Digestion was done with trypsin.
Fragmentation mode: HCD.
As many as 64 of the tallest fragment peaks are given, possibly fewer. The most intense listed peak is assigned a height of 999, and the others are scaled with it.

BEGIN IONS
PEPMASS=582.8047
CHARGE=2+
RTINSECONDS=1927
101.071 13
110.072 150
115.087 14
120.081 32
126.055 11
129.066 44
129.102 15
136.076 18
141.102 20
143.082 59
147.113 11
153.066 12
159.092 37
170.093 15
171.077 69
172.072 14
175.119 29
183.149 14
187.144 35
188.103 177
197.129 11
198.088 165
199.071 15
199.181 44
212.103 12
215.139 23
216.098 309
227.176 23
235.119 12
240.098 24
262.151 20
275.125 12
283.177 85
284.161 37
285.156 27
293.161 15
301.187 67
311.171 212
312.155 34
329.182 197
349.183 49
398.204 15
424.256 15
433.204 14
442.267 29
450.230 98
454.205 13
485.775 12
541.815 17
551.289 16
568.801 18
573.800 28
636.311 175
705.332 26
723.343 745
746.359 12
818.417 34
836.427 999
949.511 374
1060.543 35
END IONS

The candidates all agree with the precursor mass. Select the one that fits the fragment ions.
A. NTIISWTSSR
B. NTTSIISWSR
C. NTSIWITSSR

Pick A, NTIISWTSSR.

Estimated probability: 0.99
Labelled peaks: immonium W (159.092), y1 (175.119), internal-TI-CO (187.144), a2 (188.103), internal-TI-H2O (197.129), b2-H2O (198.088), b2-NH3 (199.071), internal-II-CO (199.181), internal-TI (215.139), b2 (216.098), internal-II (227.176), y2 (262.151), a3 (301.187), b3-H2O (311.171), b3-NH3 (312.155), b3 (329.182), y3 (349.183), b4-H2O (424.256), y4-NH3 (433.204), b4 (442.267), y4 (450.230), parent-H2O^2+ (573.800), y5 (636.311), y6-H2O (705.332), y6 (723.343), y7-H2O (818.417), y7 (836.427), y8 (949.511)